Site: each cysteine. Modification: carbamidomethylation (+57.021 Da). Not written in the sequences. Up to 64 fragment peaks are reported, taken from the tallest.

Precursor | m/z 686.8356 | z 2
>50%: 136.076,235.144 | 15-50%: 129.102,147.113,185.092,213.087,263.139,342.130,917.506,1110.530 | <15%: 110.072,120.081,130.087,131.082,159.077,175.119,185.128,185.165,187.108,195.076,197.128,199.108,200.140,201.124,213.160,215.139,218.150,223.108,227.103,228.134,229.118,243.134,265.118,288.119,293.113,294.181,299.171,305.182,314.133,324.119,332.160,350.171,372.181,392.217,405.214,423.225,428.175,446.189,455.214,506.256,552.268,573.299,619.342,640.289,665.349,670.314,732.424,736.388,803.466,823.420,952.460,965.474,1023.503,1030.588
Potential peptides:
  YVSAESALEEFK: confident
Calculated mass: 1371.6558 Da | Precursor mass error: +0.6 ppm | Explained intensity: 57% | Measured neutral mass: 1371.657 Da | Residues the ladder does not order: Y1-V2
Identified fragments:
120.081,imm F
129.102,y1-H2O
130.087,y1-NH3
131.082,internal SA-CO
136.076,imm Y
147.113,y1
159.077,internal SA
185.128,internal AL
187.108,internal VS
215.139,internal LE-CO
235.144,a2
243.134,internal LE
263.139,b2
288.119,internal SAE
294.181,y2
332.160,b3-H2O
350.171,b3
405.214,y3-H2O
423.225,y3
552.268,y4
665.349,y5
736.388,y6
823.420,y7
952.460,y8
1023.503,y9
1110.530,y10

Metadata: Species listed for the study: Spodoptera frugiperda and Trichoplusia ni. Enzyme: trypsin. Fragment peaks have been charge-reduced to 1+ wherever their charge could be determined.